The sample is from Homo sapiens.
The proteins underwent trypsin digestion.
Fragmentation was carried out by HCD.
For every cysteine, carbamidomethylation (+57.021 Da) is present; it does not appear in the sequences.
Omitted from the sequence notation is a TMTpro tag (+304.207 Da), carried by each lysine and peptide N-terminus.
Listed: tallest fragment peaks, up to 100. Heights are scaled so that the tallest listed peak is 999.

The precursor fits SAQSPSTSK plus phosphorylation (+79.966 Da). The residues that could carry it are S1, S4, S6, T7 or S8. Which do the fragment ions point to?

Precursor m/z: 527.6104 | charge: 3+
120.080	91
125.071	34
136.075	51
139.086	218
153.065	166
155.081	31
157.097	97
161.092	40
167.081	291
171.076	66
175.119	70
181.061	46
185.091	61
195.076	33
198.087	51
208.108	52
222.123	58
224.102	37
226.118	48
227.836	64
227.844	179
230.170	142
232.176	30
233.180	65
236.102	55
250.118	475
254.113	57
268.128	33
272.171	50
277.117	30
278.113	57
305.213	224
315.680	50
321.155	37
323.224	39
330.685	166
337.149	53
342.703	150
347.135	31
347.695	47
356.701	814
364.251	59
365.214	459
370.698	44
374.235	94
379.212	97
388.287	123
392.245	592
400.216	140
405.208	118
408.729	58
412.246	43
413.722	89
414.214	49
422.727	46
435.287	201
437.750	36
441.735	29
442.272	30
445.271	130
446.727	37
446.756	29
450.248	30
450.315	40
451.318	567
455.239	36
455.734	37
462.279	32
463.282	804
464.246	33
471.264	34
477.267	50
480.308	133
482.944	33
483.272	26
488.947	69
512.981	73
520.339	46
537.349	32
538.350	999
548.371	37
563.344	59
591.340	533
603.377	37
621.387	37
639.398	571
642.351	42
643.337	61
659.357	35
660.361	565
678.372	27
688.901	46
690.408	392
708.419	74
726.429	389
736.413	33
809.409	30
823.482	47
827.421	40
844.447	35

Position of the modification: S4. Written out: SAQS(ph)PSTSK. Ion(s) y(5) 2+ at 412.246, y(4) at 726.429 and y(5) at 823.482: match for S4, no match for S6. A modification at S4 accounts for b(1) at 392.245, b(2) at 463.282 and b(3) at 591.340, whereas one at S1 does not. y(3) at 639.398, y(4) at 726.429 and y(5) at 823.482 can be explained by S4 but not by T7.

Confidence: near certain
Peak annotations: internal PS-CO = 157.097, internal PS-H2O = 167.081, internal PS = 185.091, intact tag = 305.213, a(1) = 364.251, b(1) = 392.245, y(5) 2+ = 412.246, a(2) = 435.287, b(2)-H2O = 445.271, y(6)-H3PO4 2+ = 446.756, y(1) = 451.318, b(2) = 463.282, y(2)-H2O = 520.339, y(2) = 538.350, a(3) = 563.344, b(3) = 591.340, y(3)-H2O = 621.387, y(3) = 639.398, b(4)-H3PO4 = 660.361, y(4)-H2O = 708.419, y(4) = 726.429, y(5) = 823.482, b(6)-H3PO4 = 844.447